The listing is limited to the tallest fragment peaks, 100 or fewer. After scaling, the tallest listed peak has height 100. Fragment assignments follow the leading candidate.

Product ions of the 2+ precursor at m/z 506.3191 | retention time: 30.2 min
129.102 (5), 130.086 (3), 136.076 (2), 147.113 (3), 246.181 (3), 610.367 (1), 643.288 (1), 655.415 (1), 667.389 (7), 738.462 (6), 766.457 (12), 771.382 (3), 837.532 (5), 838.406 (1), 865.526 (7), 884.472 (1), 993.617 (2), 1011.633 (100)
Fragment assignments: 147.113 y1; 246.181 y2; 655.415 y7; 610.367 b6; 667.389 b7; 766.457 b8; 865.526 b9; 129.102 y1-H2O; 130.086 y1-NH3; 738.462 a8; 837.532 a9; 1011.633 precursor
Proposed sequence: RTVPVGGVVK
P(correct): 99%
Molecular formula: C45H82N14O12 | Calculated monoisotopic mass: 1010.6237 Da | Precursor mass error: -0.0 ppm | Explained intensity: 94% | Cleavages seen: 5 of 9 | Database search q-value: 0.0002 | Measured neutral mass: 1010.624 Da

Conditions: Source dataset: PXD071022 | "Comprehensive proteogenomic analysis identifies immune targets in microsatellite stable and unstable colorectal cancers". Sample species: Homo sapiens. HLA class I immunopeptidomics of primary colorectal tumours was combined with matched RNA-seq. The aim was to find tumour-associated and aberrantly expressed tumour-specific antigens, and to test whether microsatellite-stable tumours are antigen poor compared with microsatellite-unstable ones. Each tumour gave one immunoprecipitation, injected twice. Sample details: material: primary tumor tissue (colon); clinical group: colorectal adenocarcinoma; extract: HLA class I peptides (W6/32 immunoprecipitation). No protease digestion was performed before the peptides were measured. Mass spectrometer: Orbitrap Ascend.